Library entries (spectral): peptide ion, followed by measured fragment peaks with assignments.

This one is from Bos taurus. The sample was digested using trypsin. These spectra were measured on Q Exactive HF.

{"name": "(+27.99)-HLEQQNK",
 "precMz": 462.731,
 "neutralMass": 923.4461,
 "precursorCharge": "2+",
 "mzs": [175.119,166.061,129.102,110.071,84.081,453.722,445.205,147.113,70.066,444.220,251.151,217.082,86.097,448.733,646.310,279.144,74.060,408.188,130.086,84.045,261.154,226.117,287.135,189.087,354.178,72.081,101.071,262.139,269.124,112.087,374.168,759.399,270.109,628.297,138.066,158.091,115.553,87.055,159.076,101.108],
 "intensities": [999,942,718,601,439,436,391,340,330,292,283,262,260,248,226,216,190,166,165,165,161,147,145,129,118,117,116,105,104,102,100,96,95,91,91,87,86,86,84,78],
 "assignment": ["","b(1)+","y(1)-H2O+","Imm-H","Imm-K-NH3","precursor-H2O++","","y(1)+","","","a(2)+","","Imm-L/I","","y(5)+","b(2)+","","b(3)+","y(1)-NH3+","Imm-E-H2O","y(2)+","","","","","","Imm-Q","","","","","y(6)+","","y(5)-H2O+","a(1)+","","","Imm-N","","Imm-K"]}
Posterior probability: 85%

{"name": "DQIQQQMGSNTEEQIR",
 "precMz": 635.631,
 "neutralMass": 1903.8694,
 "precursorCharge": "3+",
 "mzs": [244.092,501.235,175.119,1027.459,1033.480,674.346,545.308,1001.461,805.345,571.331,1016.476,169.133,212.957,212.980,357.175,775.392,889.438,257.124,243.135,197.128,1017.467,133.061,215.139,704.287,1026.462,284.198,976.466,242.150,1793.546,741.352,231.096,872.398,216.097,240.096,229.828,436.709,433.226,1157.547,254.290,514.369],
 "intensities": [999,796,460,425,408,398,389,389,359,324,300,293,269,263,259,254,227,220,217,193,190,180,164,164,163,162,158,157,157,149,147,145,141,138,132,131,130,130,128,128],
 "assignment": ["b(2)+","","y(1)+","","y(9)+","y(5)+","y(4)+","","","","","","","","b(3)+","y(6)+","y(7)+","internal QQ","","","","","","","","","y(8)+","internal QI","","b(6)+","internal TE","b(7)+","a(2)+","","","y(7)-NH3++","","","",""]}
Posterior probability: 99%